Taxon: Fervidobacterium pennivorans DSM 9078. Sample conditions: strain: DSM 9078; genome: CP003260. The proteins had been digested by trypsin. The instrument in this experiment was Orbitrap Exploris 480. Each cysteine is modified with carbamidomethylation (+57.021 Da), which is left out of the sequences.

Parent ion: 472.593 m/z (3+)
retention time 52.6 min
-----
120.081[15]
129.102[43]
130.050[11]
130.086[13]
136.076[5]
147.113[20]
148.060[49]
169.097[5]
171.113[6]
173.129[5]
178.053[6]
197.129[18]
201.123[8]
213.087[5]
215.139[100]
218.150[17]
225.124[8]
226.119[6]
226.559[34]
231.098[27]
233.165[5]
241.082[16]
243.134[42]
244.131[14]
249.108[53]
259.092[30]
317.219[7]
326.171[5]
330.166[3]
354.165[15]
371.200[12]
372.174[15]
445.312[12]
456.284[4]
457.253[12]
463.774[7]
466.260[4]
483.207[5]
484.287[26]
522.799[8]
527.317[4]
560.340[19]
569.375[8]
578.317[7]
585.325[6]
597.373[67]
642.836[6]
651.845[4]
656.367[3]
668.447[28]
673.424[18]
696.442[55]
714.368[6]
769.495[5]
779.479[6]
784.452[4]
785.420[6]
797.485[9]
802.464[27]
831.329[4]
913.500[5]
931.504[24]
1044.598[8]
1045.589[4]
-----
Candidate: LEELEEIDKVAK
How sure: near certain, 99%
Elemental formula: C62H106N14O23
Calculated monoisotopic mass: 1414.7555 Da
Cleavages seen: 11 of 11
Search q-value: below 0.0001
Taxon: Fervidobacterium pennivorans
Observed mass: 1414.757 Da
Residues whose order the peaks leave open: none
Marked peaks:
-----
120.081[15] n/a
129.102[43] y1-H2O
130.050[11] n/a
130.086[13] y1-NH3
136.076[5] n/a
147.113[20] y1
148.060[49] n/a
169.097[5] n/a
171.113[6] n/a
173.129[5] n/a
178.053[6] n/a
197.129[18] n/a
201.123[8] y2-NH3
213.087[5] n/a
215.139[100] a2
218.150[17] y2
225.124[8] b2-H2O
226.119[6] n/a
226.559[34] n/a
231.098[27] n/a
233.165[5] n/a
241.082[16] n/a
243.134[42] b2
244.131[14] n/a
249.108[53] n/a
259.092[30] n/a
317.219[7] y3
326.171[5] n/a
330.166[3] n/a
354.165[15] b3-H2O
371.200[12] n/a
372.174[15] b3
445.312[12] y4
456.284[4] int(IDKV)
457.253[12] y8-H2O++
463.774[7] n/a
466.260[4] y8++
483.207[5] n/a
484.287[26] n/a
522.799[8] y9++
527.317[4] n/a
560.340[19] y5
569.375[8] n/a
578.317[7] y10-H2O++
585.325[6] n/a
597.373[67] n/a
642.836[6] y11-H2O++
651.845[4] y11++
656.367[3] n/a
668.447[28] n/a
673.424[18] y6
696.442[55] n/a
714.368[6] n/a
769.495[5] n/a
779.479[6] n/a
784.452[4] y7-H2O
785.420[6] n/a
797.485[9] n/a
802.464[27] y7
831.329[4] n/a
913.500[5] y8-H2O
931.504[24] y8
1044.598[8] y9
1045.589[4] n/a
-----